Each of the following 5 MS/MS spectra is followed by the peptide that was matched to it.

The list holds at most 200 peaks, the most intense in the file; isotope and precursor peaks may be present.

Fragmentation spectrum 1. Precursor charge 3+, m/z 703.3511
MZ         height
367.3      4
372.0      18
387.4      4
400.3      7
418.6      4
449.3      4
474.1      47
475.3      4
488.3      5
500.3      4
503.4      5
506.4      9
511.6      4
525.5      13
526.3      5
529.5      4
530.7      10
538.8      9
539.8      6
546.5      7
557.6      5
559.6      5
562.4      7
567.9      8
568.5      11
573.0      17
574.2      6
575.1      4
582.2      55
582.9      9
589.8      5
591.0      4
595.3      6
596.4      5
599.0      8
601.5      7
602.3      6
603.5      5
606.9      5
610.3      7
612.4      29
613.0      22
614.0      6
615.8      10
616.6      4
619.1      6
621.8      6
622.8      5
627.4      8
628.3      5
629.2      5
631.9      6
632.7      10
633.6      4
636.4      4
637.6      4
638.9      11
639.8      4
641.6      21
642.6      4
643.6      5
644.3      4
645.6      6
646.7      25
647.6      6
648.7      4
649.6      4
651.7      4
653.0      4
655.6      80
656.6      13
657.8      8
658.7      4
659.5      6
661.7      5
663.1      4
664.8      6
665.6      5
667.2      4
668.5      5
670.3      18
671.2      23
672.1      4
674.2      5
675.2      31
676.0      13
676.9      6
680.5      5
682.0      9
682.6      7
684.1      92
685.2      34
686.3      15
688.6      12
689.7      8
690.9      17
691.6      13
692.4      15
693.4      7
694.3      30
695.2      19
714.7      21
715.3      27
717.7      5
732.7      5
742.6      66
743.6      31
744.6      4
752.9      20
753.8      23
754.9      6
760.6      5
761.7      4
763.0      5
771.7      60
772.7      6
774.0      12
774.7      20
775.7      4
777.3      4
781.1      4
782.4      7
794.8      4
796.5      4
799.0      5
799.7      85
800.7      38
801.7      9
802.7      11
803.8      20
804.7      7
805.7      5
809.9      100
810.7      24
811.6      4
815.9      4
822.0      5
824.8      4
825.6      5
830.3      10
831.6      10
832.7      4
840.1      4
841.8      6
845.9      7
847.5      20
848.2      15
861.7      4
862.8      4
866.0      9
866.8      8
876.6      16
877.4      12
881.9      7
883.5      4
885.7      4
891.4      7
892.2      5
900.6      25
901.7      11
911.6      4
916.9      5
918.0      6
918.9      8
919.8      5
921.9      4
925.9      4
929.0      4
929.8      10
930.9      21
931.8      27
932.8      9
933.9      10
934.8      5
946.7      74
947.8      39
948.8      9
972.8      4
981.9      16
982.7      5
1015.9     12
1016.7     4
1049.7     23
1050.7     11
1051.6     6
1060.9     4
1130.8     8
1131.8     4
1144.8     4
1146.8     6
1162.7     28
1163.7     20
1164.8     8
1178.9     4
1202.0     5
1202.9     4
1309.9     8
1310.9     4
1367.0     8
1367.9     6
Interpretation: DDM[Oxidation]AISRDEIFGPVQAVTK
Estimated probability: 99%
Elemental formula: C90H146N24O32S | Share of listed intensity explained: 35%
Marked peaks:
y5	546.5
y6	645.6
y7	742.6
y7^2+	372.0
y8	799.7
y9	946.7
y9^2+	474.1
y10^2+	530.7
b4	449.3
b5	562.4
b9	1049.7
b9^2+	525.5
b10	1162.7
b10^2+	582.2
b11^2+	655.6
b12^2+	684.1
b18^2+	981.9
b10-18^2+	573.0
b11-18^2+	646.7
b12-18^2+	675.2
y7 isotope	743.6
y8 isotope	800.7
y9 isotope	947.8
b9 isotope	1050.7
b10 isotope	1163.7

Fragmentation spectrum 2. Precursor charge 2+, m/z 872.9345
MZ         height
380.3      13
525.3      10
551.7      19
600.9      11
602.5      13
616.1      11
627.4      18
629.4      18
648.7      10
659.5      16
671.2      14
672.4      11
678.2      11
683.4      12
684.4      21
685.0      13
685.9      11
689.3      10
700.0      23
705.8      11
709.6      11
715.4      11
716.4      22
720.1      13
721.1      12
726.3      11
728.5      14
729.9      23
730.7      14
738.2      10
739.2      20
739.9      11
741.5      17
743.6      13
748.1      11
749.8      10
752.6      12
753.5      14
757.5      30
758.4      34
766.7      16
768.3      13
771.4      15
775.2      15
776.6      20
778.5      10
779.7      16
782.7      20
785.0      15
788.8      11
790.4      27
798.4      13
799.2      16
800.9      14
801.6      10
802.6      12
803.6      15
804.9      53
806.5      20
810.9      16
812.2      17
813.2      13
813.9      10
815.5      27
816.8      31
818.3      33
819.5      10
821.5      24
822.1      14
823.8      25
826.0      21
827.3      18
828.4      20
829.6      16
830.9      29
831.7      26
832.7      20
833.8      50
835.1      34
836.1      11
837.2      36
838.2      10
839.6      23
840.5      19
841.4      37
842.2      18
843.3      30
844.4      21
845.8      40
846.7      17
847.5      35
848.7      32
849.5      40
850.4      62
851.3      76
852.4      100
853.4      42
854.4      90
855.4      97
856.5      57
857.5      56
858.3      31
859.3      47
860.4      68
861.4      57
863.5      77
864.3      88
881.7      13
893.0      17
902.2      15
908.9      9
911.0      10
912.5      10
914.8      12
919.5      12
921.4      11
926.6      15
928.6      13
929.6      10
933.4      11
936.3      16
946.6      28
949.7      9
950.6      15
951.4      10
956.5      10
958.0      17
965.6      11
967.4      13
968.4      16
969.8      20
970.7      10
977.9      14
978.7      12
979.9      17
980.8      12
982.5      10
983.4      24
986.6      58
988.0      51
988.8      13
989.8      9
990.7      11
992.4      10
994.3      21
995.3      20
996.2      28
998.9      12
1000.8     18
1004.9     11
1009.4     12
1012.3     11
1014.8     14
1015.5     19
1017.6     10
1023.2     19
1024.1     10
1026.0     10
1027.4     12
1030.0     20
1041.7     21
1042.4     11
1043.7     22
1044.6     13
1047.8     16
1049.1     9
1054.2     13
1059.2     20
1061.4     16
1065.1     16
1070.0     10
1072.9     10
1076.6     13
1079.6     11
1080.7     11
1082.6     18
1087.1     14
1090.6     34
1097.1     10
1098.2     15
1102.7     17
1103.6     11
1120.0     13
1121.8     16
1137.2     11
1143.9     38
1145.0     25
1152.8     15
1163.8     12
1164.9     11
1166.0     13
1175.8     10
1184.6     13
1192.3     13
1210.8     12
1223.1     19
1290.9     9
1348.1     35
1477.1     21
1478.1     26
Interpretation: HMEGFGVHTFTLVNR
Estimated probability: 90%
Elemental formula: C78H117N23O21S | Share of listed intensity explained: 10%
Marked peaks:
y6	749.8
y8	988.0
y10	1143.9
y11	1290.9
y12	1348.1
y13	1477.1
y14^2+	804.9
b6	659.5
b7	758.4
b5 or y5	602.5
precursor-18^2+	864.3
y8 isotope	988.8
y10 isotope	1145.0

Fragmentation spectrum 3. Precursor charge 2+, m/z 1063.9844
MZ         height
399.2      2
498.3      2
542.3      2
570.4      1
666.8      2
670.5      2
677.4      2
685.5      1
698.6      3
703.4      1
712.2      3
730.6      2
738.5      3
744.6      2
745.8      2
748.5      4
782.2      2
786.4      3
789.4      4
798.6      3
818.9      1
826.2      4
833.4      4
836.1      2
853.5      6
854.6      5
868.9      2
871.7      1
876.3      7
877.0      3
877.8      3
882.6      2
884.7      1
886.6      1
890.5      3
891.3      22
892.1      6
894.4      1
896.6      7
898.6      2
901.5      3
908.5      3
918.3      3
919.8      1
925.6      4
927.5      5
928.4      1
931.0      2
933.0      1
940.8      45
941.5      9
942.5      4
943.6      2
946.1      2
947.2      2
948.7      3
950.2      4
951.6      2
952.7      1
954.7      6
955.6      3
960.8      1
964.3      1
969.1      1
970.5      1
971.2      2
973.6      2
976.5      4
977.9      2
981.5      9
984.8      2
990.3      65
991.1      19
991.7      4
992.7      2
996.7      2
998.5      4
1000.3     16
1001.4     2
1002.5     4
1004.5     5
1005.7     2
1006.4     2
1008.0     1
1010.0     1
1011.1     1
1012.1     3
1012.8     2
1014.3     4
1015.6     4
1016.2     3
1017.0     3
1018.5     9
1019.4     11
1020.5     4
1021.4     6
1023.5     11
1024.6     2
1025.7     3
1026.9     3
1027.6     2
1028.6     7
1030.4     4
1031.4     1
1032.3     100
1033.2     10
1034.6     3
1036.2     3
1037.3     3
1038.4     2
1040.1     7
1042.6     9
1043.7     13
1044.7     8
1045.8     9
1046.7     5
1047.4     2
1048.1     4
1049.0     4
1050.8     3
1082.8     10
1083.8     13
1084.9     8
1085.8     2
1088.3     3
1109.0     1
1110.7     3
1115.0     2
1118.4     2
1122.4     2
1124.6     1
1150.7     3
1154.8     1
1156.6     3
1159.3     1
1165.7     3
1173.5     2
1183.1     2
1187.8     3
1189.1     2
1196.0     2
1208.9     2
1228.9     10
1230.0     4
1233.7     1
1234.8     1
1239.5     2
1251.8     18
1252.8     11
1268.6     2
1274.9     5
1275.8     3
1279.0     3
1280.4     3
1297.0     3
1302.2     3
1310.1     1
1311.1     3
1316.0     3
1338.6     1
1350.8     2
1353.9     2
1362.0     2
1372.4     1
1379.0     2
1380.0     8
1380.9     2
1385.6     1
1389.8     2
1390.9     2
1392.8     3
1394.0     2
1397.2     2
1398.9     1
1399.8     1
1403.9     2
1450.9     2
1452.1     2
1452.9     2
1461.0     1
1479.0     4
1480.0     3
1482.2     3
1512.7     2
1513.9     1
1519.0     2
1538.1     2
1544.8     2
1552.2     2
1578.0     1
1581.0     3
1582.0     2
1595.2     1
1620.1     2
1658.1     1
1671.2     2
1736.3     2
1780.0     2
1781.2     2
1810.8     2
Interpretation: SSVLM[Oxidation]DVKPWDDETDM[Oxidation]VK
Estimated probability: 90%
Elemental formula: C90H143N21O34S2 | Share of listed intensity explained: 2%
Marked peaks:
y6	738.5
y7	853.5
b7	748.5
b16^2+	941.5

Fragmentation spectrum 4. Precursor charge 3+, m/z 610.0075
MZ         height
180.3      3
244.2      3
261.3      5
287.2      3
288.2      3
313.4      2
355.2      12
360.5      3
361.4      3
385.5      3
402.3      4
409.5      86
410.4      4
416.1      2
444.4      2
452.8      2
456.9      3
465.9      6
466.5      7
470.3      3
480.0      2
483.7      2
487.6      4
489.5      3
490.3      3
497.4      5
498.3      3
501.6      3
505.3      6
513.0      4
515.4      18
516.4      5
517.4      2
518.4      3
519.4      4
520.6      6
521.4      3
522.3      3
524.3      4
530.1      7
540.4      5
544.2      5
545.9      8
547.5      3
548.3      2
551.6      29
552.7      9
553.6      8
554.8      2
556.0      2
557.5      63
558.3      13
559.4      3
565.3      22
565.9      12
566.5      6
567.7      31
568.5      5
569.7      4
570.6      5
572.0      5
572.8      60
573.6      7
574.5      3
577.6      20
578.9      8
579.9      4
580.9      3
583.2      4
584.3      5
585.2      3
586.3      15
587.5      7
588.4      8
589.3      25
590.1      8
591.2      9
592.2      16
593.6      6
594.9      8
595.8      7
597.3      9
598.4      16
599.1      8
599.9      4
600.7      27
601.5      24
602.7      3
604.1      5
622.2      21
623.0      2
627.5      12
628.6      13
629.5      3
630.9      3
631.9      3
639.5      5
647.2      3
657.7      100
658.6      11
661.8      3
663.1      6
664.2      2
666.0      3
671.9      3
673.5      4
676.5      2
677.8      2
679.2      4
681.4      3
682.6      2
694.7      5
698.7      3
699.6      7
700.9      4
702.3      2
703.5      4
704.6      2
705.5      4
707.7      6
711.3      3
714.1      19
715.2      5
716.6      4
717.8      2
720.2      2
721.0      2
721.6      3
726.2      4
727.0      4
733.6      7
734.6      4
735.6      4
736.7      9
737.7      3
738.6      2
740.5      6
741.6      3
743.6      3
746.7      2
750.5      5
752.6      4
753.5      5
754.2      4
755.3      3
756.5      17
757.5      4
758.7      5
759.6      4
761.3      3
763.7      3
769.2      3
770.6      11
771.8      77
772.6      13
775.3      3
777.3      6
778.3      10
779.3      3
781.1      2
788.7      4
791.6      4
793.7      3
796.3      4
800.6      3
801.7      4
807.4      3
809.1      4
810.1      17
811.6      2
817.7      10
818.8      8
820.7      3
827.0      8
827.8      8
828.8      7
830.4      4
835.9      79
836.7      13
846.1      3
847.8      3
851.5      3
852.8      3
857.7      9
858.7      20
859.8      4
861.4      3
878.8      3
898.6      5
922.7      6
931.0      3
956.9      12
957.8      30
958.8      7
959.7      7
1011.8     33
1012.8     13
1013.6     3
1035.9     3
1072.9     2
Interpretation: SAQDIALAQLPPTHPIR
Estimated probability: 99%
Elemental formula: C81H134N24O24 | Share of listed intensity explained: 35% | Protein: 14-3-3 domain-containing protein (SELMODRAFT_184464, D8R448) | Protein positions: 157-173 | Taxon: Selaginella moellendorffii
Marked peaks:
y7	817.7
y7^2+	409.5
y10^2+	565.3
y11^2+	622.2
y12^2+	657.7
y14^2+	771.8
y15^2+	835.9
y15^3+	557.5
b3	287.2
b4	402.3
b5	515.4
b6	586.3
b8	770.6
b9	898.6
b10	1011.8
b16^2+	827.8
b11-18^2+	545.9
b5 isotope	516.4
b6 isotope	587.5
b10 isotope	1012.8

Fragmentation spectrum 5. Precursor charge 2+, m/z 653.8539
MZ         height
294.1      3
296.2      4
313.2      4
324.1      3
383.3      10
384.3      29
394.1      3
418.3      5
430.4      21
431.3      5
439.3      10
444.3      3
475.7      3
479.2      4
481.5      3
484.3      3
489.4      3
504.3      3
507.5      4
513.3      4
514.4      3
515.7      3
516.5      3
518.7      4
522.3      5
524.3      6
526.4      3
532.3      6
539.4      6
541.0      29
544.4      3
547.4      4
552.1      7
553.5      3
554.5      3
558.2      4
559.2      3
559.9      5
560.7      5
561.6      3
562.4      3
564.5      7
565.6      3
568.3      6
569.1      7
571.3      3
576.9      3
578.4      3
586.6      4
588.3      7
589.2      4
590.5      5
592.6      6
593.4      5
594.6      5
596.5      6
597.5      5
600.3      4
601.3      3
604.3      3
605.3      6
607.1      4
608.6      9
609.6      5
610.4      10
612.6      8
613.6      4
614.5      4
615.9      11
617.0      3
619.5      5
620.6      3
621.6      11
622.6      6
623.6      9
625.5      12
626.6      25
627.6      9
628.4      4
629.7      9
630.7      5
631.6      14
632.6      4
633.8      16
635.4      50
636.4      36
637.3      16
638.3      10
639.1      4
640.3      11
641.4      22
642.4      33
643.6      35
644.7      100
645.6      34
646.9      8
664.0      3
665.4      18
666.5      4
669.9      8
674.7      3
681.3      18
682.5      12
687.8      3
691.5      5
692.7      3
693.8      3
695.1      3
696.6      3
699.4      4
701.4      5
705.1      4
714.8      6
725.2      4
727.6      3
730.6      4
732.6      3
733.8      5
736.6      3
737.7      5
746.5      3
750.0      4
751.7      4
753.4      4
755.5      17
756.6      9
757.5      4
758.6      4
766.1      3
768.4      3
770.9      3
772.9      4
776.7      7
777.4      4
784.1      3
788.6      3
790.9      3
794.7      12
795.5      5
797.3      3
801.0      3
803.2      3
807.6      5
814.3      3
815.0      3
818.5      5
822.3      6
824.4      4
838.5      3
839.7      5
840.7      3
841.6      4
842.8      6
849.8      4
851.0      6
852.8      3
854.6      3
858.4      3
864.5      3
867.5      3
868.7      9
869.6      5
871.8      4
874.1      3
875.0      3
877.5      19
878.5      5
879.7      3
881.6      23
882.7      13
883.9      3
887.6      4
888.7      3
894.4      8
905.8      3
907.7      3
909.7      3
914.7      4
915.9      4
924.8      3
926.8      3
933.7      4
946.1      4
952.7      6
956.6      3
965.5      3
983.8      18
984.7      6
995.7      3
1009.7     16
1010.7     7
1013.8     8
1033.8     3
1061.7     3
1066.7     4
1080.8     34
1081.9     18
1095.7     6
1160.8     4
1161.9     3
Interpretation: LIAGASEGGSAVFK
Estimated probability: 99%
Elemental formula: C58H95N15O19 | Share of listed intensity explained: 23%
Marked peaks:
y6	608.6
y7	665.4
y8	794.7
y9	881.6
y11	1009.7
y12	1080.8
y12^2+	541.0
b7	642.4
b12	1013.8
b13	1160.8
precursor-18^2+	644.7
y7 isotope	666.5
y8 isotope	795.5
y9 isotope	882.7
y11 isotope	1010.7
y12 isotope	1081.9
b13 isotope	1161.9

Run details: Source organism: Selaginella moellendorffii. The digestion used trypsin. Which instrument? Orbitrap Fusion Lumos. MS2 resolution: low (0.5 m/z tolerance).